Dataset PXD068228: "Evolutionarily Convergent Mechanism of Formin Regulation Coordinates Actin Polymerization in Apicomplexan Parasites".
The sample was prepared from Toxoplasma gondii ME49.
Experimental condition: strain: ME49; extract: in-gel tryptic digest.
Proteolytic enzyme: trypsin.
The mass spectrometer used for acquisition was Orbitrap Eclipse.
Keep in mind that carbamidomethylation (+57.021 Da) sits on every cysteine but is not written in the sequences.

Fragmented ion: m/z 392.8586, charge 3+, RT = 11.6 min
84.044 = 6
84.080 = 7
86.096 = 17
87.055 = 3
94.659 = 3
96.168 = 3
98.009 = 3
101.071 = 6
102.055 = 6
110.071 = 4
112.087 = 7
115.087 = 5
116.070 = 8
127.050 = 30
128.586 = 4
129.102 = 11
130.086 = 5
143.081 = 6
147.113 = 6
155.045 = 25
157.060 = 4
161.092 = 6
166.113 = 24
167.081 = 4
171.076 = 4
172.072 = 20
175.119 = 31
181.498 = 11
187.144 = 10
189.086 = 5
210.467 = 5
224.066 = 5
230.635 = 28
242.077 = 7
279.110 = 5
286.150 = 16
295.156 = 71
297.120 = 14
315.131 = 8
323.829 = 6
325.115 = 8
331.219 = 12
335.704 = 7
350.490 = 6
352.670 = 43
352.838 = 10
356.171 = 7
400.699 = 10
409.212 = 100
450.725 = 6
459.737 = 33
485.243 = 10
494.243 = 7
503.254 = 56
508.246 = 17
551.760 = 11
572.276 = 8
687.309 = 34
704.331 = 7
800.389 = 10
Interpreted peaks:
y1 +R: 175.119
y2 +R: 331.219
y2++: 166.113
y3++ +E: 230.635
y4++ +E: 295.156
y5 +D: 704.331
y5++: 352.670
y6++ +L: 409.212
y7++ +T: 459.737
y8++ +S: 503.254
b2 +GN: 172.072
y4-NH3: 572.276
y4-H2O++: 286.150
y5-NH3: 687.309
y6-NH3: 800.389
y6-NH3++: 400.699
y8-H2O++: 494.243
y9-NH3++: 551.760
b2-NH3: 155.045
b3-NH3: 242.077
int. ST-CO: 161.092
int. ST-H2O: 171.076
int. ST: 189.086
immonium E-H2O: 84.044
immonium L/I: 86.096
immonium N: 87.055
immonium E: 102.055
immonium R-NH3: 112.087
Candidate sequences:
1. GNSTLDEERR (high)
Molecular formula: C45H77N17O20; Calculated monoisotopic mass: 1175.5531 Da; Mass error: +0.8 ppm; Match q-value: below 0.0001; Protein match: Microtubule-binding protein (TGME49_249990, A0A125YQ73); Location: 718-727; Protein's organism: Toxoplasma gondii; Residues the ladder does not order: G1-N2